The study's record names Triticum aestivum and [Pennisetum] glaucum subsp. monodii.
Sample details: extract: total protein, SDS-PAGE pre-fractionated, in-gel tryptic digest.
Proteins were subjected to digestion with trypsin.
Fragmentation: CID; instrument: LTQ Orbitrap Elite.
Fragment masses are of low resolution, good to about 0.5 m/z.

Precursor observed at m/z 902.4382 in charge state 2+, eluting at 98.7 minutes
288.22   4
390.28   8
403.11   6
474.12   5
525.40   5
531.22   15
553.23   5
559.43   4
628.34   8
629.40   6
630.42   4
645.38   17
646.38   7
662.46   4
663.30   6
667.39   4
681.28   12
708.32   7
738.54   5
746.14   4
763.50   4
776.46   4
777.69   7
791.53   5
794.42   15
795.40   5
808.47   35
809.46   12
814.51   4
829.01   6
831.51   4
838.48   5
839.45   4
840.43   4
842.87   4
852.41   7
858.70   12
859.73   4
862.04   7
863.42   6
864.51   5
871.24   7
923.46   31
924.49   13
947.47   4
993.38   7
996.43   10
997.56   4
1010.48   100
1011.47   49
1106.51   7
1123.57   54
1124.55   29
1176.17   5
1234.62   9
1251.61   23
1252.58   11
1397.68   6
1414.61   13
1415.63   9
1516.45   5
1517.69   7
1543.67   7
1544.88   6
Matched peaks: y2 (288.22), b3 (390.28), y3 (474.12), a4 (525.40), y4 (531.22), b4 (553.23), y5-NH3 (628.34), y5 (645.38), y5 13C (646.38), b5-H2O (663.30), b5 (681.28), b6-H2O (776.46), y6-NH3 (791.53), b6 (794.42), b6 13C (795.40), y6 (808.47), y6 13C (809.46), y13^2+ (829.01), b7-H2O (863.42), y7 (923.46), y7 13C (924.49), y8-NH3 (993.38), b8 (996.43), b8 13C (997.56), y8 (1010.48), y8 13C (1011.47), y9-NH3 (1106.51), y9 (1123.57), y9 13C (1124.55), y10-NH3 (1234.62), y10 (1251.61), y10 13C (1252.58), y11-NH3 (1397.68), y11 (1414.61), y11 13C (1415.63), y12 (1543.67)
Rank 1: FLEYQLSDYNGWLR
Assignment confidence: 0.99
PTMs: none; Chemical formula: C85H118N20O24; Calculated mass: 1802.8628 Da; Mass error: -0.5 ppm; Matched intensity: 79%; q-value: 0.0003; Precursor neutral mass: 1802.862 Da; Order taken from the database: L13-R14